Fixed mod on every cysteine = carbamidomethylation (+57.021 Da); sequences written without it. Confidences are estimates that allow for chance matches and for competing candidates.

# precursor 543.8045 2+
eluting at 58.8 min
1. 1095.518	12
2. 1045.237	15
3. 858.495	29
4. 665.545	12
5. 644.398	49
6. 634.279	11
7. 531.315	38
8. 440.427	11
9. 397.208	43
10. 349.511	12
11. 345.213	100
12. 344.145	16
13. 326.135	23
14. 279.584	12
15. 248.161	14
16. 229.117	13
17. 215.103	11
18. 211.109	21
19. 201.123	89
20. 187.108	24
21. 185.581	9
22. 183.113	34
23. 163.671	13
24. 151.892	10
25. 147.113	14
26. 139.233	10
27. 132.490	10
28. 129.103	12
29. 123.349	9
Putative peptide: EVDVISVPTK (confidence 99%)
Elemental formula: C48H83N11O17
Mass error: -2.2 ppm
Explained intensity: 67%
Cleavages seen: 7 of 9
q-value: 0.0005
Source protein: Kinesin-like protein (LOC113502178, A0A7E5WFC8)
Measured neutral mass: 1085.594 Da
Fragment matches: 147.113 is y1, 248.161 is y2, 345.213 is y3, 531.315 is y5, 644.398 is y6, 858.495 is y8, 229.117 is b2, 344.145 is b3, 129.103 is y1-H2O, 211.109 is b2-H2O, 326.135 is b3-H2O, 201.123 is a2, 187.108 is internal-SV, 215.103 is internal-VD

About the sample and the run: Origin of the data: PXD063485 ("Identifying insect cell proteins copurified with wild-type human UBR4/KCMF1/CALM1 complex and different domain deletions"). Taxonomy: Trichoplusia ni. Protein digestion was performed with trypsin. The fragmentation method was HCD, and the measurements were made on Orbitrap Exploris 480.